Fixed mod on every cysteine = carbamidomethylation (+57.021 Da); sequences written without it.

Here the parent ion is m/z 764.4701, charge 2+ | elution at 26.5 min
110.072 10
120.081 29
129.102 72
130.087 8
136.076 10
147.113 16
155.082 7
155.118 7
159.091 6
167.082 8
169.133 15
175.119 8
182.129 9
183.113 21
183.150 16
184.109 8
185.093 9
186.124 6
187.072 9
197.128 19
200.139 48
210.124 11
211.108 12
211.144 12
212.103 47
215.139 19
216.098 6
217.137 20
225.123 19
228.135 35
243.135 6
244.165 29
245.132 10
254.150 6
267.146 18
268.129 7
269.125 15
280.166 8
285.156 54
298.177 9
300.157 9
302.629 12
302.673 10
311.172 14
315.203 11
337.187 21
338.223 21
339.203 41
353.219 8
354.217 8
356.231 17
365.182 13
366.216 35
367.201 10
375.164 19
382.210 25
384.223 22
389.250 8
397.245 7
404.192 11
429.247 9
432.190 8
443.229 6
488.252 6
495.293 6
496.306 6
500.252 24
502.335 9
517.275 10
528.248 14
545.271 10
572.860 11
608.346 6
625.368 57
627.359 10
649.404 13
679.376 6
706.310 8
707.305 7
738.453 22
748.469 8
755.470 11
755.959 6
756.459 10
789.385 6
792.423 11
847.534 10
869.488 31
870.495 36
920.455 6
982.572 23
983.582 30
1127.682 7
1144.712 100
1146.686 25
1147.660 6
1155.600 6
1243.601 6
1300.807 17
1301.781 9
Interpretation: QVGVPSIVVFLNKK, 99%
Modified residues: none
Elemental formula: C72H122N18O18
Calculated mass: 1526.9184 Da
Mass error: +4.7 ppm
Matched intensity: 40%
Bond coverage: 9 of 13
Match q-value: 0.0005
Organism: Brachypodium distachyon
Fragment assignments:
120.081  immonium F
129.102  y1-H2O
130.087  y1-NH3
147.113  y1
200.139  a2
210.124  b2-H2O
211.108  b2-NH3
228.135  b2
254.150  int(GVP)
267.146  b3-H2O
268.129  b3-NH3
280.166  int(PSI-H2O)
285.156  b3
298.177  int(PSI)
353.219  int(VGVP)
356.231  a4
366.216  b4-H2O
367.201  b4-NH3
384.223  b4
389.250  y3
397.245  int(VPSI)
502.335  y4
572.860  y10++
649.404  y5
748.469  y6
755.470  prec-H2O++
755.959  prec-NH3++
756.459  prec-NH3++ isotope
847.534  y7
1127.682  y10-NH3
1144.712  y10
1300.807  y12
Probably mixed in: LGPNYLMLPVNAPK/2 at m/z 763.93, with y2 244.165, y3 315.203, b4 382.210, y4 429.247, b5 545.271, y6 625.368, y7 738.453, y8 869.488, y9 982.572

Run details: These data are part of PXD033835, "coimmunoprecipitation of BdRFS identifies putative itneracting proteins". Source organism: Brachypodium distachyon. Sample conditions: material: leaf; health: healthy; extract: co-immunoprecipitation eluate, in-gel trypsin digest. Enzyme: trypsin. Instrument = Q Exactive HF; fragmentation = HCD.